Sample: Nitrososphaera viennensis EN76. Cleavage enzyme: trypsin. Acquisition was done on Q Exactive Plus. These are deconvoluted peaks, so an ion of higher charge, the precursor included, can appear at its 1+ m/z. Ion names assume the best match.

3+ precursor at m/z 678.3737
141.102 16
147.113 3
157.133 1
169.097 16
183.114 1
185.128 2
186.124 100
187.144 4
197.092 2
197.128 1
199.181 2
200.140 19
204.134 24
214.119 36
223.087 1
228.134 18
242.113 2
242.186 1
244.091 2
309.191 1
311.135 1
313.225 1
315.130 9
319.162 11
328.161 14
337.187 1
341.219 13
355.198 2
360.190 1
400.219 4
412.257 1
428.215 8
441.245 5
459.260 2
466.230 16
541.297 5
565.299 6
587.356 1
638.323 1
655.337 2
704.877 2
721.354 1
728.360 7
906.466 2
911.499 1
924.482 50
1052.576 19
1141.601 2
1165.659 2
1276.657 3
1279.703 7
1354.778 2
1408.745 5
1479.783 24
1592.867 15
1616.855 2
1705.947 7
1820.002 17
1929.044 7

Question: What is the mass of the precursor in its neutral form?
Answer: Take the m/z, subtract 1.00728, multiply what remains by 3, and you get 2032.099 Da.

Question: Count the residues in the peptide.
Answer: 18 residues long.

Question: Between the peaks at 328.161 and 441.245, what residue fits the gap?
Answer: A residue mass of 113.084, that of leucine or isoleucine (L/I), matches the observed gap of 113.084.

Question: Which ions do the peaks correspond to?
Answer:
y1: 147.113
y2: 204.134
y3: 319.162
y4: 466.230
y5: 565.299
y6: 728.360
y8: 924.482
y9: 1052.576
y10: 1165.659
y11: 1279.703
y12: 1408.745
y12++: 704.877
y13: 1479.783
y14: 1592.867
y15: 1705.947
y16: 1820.002
b2: 214.119
b3: 328.161
b4: 441.245
y8-H2O: 906.466
b2-NH3: 197.092
b3-NH3: 311.135
a2: 186.124
int(LA-CO): 157.133
int(LA): 185.128
int(PV): 197.128
int(NL-CO): 200.140
int(NL): 228.134
int(IK): 242.186
int(EN): 244.091
int(AEN): 315.130
int(NLL): 341.219
int(PVY): 360.190
int(NLLA): 412.257
int(LAEN): 428.215
int(PVYV): 459.260
int(PVYVFD): 721.354

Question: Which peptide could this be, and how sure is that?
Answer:
* NVNLLAENIKPVYVFDGK, 99%

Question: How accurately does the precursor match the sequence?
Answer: The expected m/z is 678.3737, making the error 0.0 ppm.